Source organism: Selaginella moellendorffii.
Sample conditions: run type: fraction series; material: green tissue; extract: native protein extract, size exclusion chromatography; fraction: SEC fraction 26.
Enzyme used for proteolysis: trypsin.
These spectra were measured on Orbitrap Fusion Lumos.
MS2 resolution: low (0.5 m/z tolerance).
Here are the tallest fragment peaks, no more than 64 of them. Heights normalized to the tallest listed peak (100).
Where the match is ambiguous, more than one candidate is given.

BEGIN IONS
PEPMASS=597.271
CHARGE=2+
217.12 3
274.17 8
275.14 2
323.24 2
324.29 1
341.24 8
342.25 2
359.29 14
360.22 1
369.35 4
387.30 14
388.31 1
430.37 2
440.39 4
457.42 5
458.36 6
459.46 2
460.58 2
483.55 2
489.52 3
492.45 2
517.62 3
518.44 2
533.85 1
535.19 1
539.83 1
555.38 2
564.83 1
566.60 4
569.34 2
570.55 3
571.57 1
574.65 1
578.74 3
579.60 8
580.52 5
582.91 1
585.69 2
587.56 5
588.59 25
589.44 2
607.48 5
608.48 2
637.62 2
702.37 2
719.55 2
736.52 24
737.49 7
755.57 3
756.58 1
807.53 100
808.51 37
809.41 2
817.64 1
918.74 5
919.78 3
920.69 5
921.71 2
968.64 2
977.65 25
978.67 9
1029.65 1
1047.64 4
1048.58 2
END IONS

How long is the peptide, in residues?
Its length is 11 residues.

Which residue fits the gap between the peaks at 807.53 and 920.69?
Measured gap 113.16 versus residue mass 113.08: a match to leucine or isoleucine (L/I).

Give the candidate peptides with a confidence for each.
1. TDGIAEDDMVK	99%

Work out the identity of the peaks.
492.45 y4
607.48 y5
736.52 y6
807.53 y7
920.69 y8
977.65 y9
489.52 y9²⁺
217.12 b2
274.17 b3
387.30 b4
458.36 b5
587.56 b6
1047.64 b10
369.35 b4-H2O
440.39 b5-H2O
569.34 b6-H2O
430.37 a5
359.29 a4 or y3-H2O
588.59 p-H2O²⁺
388.31 b4 M+1
459.46 b5 M+1
608.48 y5 M+1
737.49 y6 M+1
808.51 y7 M+1
921.71 y8 M+1
978.67 y9 M+1
1048.58 b10 M+1

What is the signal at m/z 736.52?
m/z 736.52 = y6; the last 6 residues (EDDMVK), charge 1+.

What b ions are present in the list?
b2, b3, b4, b5, b6 and b10.